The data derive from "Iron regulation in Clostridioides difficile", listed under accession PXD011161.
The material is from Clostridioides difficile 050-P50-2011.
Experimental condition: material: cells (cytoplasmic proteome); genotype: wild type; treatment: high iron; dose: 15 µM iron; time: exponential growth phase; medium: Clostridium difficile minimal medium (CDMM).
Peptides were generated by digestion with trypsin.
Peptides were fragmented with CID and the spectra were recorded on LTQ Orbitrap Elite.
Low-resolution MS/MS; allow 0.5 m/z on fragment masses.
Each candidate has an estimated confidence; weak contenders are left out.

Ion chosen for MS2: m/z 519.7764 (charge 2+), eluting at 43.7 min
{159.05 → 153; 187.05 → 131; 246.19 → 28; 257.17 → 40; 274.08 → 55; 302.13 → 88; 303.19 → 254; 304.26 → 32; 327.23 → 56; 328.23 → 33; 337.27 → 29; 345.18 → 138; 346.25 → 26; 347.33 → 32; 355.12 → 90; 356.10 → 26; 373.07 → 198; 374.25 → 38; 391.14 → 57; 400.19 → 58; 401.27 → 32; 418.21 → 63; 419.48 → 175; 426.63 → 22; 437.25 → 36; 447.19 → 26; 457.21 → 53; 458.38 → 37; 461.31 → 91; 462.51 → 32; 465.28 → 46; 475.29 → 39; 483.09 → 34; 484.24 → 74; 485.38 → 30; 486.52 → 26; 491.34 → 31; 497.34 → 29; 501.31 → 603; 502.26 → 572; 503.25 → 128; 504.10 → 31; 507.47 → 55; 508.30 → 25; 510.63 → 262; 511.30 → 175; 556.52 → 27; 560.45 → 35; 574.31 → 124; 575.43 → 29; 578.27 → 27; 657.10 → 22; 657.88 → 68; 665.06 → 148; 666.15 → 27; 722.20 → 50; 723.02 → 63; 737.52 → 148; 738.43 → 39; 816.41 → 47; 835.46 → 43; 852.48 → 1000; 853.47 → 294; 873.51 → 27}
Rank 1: SVDYINSIK [98%]
Modified residues: none | Molecular formula: C46H75N11O16 | Monoisotopic mass: 1037.5393 Da | Mass error: -1.0 ppm | Explained intensity: 40% | Bond coverage: 5 of 8 | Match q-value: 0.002 | Protein: Chromosome partition protein Smc (smc, A0AB74R098) | Organism: Clostridioides difficile | Stretches of unproven order: S1-V2, S7-K9
Interpreted peaks: 852.48 = y7, 853.47 = y7 isotope, 510.63 = precursor-H2O++, 159.05 = a2, 737.52 = y6, 187.05 = b2, 574.31 = y5, 461.31 = y4, 302.13 = b3, 274.08 = a3, 465.28 = b4, 835.46 = y7-NH3, 738.43 = y6 isotope, 437.25 = a4, 347.33 = y3, 575.43 = y5 isotope, 578.27 = b5, 447.19 = b4-H2O